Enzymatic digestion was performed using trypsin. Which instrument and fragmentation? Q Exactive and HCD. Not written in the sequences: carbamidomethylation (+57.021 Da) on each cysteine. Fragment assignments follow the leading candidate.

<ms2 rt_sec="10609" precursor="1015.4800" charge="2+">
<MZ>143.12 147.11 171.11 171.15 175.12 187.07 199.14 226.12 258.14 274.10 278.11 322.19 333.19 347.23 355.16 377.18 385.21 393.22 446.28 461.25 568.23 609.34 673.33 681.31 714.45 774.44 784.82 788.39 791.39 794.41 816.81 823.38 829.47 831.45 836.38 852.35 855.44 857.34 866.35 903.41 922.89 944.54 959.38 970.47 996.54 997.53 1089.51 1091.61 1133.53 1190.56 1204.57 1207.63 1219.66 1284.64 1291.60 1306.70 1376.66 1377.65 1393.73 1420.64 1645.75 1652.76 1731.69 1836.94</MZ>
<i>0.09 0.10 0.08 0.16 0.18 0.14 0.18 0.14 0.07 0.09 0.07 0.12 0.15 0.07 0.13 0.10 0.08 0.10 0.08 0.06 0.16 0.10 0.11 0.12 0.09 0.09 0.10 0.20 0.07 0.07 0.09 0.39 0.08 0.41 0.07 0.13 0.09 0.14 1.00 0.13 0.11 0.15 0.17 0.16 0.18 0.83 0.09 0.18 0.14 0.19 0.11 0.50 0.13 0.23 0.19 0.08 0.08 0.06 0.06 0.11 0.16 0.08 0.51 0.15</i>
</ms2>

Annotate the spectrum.
147.11: y1
333.19: y2
446.28: y3
609.34: y4
855.44: y6
970.47: y7
1133.53: y8
1204.57: y9
1291.60: y10
1420.64: y11
1645.75: y13
823.38: y13++
199.14: b2
385.21: b4
791.39: y13-CH4SO++
171.15: a2
355.16: int(PQE)

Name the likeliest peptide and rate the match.
VVADPQESAYN(+0.98)M(+15.99)VYLWK
Confidence: confident